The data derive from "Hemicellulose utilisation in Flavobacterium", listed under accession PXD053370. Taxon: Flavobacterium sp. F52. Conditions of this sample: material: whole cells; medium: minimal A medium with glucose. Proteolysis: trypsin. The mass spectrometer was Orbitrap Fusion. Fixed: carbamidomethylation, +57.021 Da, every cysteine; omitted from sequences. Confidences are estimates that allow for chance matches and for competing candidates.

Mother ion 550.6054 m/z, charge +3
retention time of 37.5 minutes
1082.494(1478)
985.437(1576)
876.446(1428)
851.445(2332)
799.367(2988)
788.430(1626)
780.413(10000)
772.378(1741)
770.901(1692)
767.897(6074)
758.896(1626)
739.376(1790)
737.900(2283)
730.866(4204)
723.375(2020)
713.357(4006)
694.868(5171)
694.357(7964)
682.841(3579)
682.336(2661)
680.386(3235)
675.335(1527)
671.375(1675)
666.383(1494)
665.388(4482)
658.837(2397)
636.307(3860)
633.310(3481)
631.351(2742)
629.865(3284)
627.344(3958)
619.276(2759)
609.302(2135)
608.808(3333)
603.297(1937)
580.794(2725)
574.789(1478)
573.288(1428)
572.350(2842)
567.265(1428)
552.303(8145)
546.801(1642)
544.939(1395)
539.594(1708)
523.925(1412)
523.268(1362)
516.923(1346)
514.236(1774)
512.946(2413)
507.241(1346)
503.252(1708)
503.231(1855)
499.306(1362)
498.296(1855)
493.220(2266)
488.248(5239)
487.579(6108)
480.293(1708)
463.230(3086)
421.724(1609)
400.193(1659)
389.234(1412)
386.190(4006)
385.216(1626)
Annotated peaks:
389.234: y3
552.303: y4
665.388: y5
780.413: y6
851.445: y7
633.310: y10^2
682.841: y11^2
739.376: y12^2
767.897: y13^2
636.307: b6
799.367: b7
400.193: b7^2
985.437: b9
493.220: b9^2
730.866: y12-NH3^2
758.896: y13-H2O^2
619.276: b6-NH3
544.939: prec-NH3^3
514.236: VHNY internal
Best candidate: N[Deamidated]GLVHNYADLYELK
Certainty: 99%
Elemental formula: C75H112N18O24 | Theoretical neutral mass: 1648.8097 Da | Error: -9.3 ppm | Matched intensity: 37% | Backbone bonds with an ion: 10 of 13 | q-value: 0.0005 | Source protein: DNA ligase (ligA, A0ABY0LRL3) | Location: 460-473